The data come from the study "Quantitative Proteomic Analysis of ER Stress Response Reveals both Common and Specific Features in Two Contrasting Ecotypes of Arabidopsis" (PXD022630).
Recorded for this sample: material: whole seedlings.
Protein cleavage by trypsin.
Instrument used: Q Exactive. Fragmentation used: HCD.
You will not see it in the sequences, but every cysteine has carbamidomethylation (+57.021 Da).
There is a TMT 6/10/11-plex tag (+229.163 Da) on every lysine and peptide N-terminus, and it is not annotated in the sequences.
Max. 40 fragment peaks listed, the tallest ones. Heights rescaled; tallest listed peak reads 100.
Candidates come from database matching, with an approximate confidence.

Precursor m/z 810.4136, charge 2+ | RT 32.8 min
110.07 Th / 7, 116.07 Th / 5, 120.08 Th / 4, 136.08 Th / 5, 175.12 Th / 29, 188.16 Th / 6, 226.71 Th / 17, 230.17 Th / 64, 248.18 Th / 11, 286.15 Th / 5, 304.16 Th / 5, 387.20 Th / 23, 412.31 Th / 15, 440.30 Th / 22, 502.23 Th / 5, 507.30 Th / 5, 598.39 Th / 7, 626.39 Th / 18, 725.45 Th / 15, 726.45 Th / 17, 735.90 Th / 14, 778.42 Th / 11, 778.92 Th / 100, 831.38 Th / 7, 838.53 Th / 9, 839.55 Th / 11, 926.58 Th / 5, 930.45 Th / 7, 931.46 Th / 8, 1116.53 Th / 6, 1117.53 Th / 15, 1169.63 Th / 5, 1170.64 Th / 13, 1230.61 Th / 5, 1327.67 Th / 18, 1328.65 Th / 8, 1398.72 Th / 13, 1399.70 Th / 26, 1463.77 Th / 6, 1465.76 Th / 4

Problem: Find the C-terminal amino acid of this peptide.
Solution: Arginine, R.

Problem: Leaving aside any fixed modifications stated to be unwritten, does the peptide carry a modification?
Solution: Yes, modified as follows: oxidation on M9.

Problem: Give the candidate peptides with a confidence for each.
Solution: PIWVISEDM(ox)ER
Probability: 0.98

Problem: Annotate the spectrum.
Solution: 175.12 (y1), 230.17 (intact tag), 286.15 (y2-18), 304.16 (y2), 387.20 (y3-64), 412.31 (a2), 440.30 (b2), 502.23 (y4-64), 598.39 (a3), 626.39 (b3), 725.45 (b4), 778.42 (parent-64(2+)), 831.38 (y7-64), 838.53 (b5), 930.45 (y8-64), 931.46 (y8-64+i), 1116.53 (y9-64), 1169.63 (b8)

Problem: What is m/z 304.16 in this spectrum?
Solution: The peak at m/z 304.16 is y2: the last 2 residues (ER), charge 1+.

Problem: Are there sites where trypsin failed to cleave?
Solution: None present.

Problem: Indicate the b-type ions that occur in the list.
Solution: b2, b3, b4, b5 and b8.